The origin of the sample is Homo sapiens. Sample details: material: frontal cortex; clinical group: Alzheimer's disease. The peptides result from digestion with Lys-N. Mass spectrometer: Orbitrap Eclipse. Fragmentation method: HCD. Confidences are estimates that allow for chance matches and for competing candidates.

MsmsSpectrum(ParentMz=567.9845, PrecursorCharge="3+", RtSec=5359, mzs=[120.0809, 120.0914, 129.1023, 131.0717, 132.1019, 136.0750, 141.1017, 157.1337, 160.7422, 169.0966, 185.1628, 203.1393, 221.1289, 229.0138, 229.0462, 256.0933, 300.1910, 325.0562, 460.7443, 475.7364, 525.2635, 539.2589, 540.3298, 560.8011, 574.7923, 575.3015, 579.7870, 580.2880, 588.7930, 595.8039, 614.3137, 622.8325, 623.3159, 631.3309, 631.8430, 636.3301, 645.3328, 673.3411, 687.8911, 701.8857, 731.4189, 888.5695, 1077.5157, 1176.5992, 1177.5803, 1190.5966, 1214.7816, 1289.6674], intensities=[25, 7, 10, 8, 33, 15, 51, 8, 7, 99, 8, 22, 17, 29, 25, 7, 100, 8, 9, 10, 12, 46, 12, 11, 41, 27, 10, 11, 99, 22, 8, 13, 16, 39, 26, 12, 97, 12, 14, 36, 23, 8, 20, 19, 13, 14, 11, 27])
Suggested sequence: KRFGLEGC[Carbamidomethyl]EVLIPAL
Confidence: almost certain
Mods: carbamidomethylation on C8; Elemental formula: C77H128N20O21S; Calculated monoisotopic mass: 1700.9284 Da; Precursor mass error: +1.9 ppm; Cleavages seen: 7 of 14; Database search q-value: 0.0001; From protein: 2-oxoglutarate dehydrogenase complex component E1 (OGDH, Q02218); Residues: 276-290; Taxon: Homo sapiens; Measured neutral mass: 1700.932 Da; Stretches of unproven order: K1-E6, G7-E9
Interpreted peaks:
m/z 132.1019: y1
m/z 203.1393: y2
m/z 300.1910: y3
m/z 731.4189: b6
m/z 1077.5157: b9
m/z 539.2589: b9(2+)
m/z 1176.5992: b10
m/z 588.7930: b10(2+)
m/z 1289.6674: b11
m/z 645.3328: b11(2+)
m/z 701.8857: b12(2+)
m/z 579.7870: b10-18(2+)
m/z 580.2880: b10-17(2+)
m/z 636.3301: b11-18(2+)
m/z 141.1017: int. PA-28
m/z 169.0966: int. PA
m/z 120.0809: Imm-F